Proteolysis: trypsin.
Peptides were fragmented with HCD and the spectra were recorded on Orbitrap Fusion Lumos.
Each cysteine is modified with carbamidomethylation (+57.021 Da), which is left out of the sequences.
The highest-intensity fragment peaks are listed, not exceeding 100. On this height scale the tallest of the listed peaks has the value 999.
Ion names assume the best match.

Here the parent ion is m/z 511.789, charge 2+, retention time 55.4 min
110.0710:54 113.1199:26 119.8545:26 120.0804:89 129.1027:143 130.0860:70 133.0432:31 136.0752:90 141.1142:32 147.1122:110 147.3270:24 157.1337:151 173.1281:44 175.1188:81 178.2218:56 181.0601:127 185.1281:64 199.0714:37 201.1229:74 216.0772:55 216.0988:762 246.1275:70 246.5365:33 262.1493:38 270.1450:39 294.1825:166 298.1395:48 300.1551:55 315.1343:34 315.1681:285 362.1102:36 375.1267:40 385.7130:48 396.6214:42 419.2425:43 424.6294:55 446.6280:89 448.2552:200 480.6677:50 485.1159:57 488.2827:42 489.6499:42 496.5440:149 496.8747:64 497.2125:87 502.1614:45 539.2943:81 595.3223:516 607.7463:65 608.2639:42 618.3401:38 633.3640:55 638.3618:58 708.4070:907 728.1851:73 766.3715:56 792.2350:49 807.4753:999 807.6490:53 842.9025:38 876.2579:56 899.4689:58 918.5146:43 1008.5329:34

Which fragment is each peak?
{"175.1188": "y(1) +R", "262.1493": "y(2) +S", "448.2552": "y(4) +SV", "595.3223": "y(5) +F", "708.4070": "y(6) +L", "807.4753": "y(7) +V", "216.0988": "b(2) +SQ", "315.1681": "b(3) +V", "918.5146": "y(8)-NH3", "199.0714": "b(2)-NH3", "298.1395": "b(3)-NH3", "120.0804": "imm F"}

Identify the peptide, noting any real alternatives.
SQVLFSVSR (confidence 99%)

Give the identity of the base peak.
The identity of the m/z 807.4753 peak is y(7): the last 7 residues (VLFSVSR), charge 1+.

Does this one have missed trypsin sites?
None were missed.